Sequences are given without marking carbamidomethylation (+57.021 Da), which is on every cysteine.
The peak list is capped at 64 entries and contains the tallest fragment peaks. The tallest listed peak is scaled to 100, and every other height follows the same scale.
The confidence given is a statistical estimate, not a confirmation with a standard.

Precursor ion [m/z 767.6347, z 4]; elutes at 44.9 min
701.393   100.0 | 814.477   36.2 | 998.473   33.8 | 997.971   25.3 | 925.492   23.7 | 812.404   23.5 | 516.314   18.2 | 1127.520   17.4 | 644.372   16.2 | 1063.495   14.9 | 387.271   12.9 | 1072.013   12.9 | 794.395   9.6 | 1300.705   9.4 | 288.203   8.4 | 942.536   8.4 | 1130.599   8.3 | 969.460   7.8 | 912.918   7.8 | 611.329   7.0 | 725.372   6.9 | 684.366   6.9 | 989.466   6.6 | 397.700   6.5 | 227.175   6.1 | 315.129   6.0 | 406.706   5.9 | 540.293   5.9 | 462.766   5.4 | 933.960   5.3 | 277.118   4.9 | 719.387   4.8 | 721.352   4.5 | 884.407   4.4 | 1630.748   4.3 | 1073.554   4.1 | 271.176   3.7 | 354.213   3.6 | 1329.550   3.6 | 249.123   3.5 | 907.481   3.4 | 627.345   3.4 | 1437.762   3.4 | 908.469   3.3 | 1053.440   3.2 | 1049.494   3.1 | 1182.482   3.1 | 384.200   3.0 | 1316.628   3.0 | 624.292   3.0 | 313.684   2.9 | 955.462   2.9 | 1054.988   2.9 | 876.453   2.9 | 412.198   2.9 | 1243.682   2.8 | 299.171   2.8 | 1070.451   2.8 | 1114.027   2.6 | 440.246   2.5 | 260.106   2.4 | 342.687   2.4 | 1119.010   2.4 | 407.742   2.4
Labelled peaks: {"288.203": "y2", "387.271": "y3", "516.314": "y4", "644.372": "y5", "701.393": "y6", "814.477": "y7", "407.742": "y7++", "942.536": "y8", "1130.599": "y10", "1243.682": "y11", "1300.705": "y12", "1437.762": "y13", "719.387": "y13++", "876.453": "y16++", "933.960": "y17++", "998.473": "y18++", "1072.013": "y19++", "721.352": "y26++++", "354.213": "b4", "540.293": "b5", "611.329": "b6", "725.372": "b7", "812.404": "b8", "406.706": "b8++", "925.492": "b9", "1316.628": "b12", "1630.748": "b15", "884.407": "b16++", "912.918": "b17++", "969.460": "b18++", "997.971": "b19++", "1063.495": "b20++", "1127.520": "b21++", "271.176": "y2-NH3", "627.345": "y5-NH3", "313.684": "y5-H2O++", "684.366": "y6-NH3", "342.687": "y6-NH3++", "462.766": "y8-H2O++", "794.395": "b8-H2O", "397.700": "b8-H2O++", "907.481": "b9-H2O", "908.469": "b9-NH3", "989.466": "b19-NH3++", "1119.010": "b21-NH3++", "249.123": "int FE-CO", "260.106": "int MQ", "277.118": "int FE", "299.171": "int QIG", "315.129": "int NAE", "412.198": "int GPAW"}
Best hit: KGPAWANSLFEDNAEHGLGMQIGQEVLR (confidence 99%)
Modifications: none; Elemental formula: C134H207N39O42S; Precursor mass error: +3.8 ppm; Matched intensity: 93%; Backbone bonds with an ion: 22 of 27; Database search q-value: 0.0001; Protein's organism: Roseburia intestinalis; Observed mass: 3066.510 Da

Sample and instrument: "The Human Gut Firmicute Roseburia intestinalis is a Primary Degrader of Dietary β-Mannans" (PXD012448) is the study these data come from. Sample source (organism): Roseburia intestinalis L1-82. Sample conditions: strain: L1-82; genome: PRJNA30005; medium: YCFA with 0.5% glucose; time: mid-exponential phase. Protease used: trypsin. MS instrument: Q Exactive | fragmentation: HCD.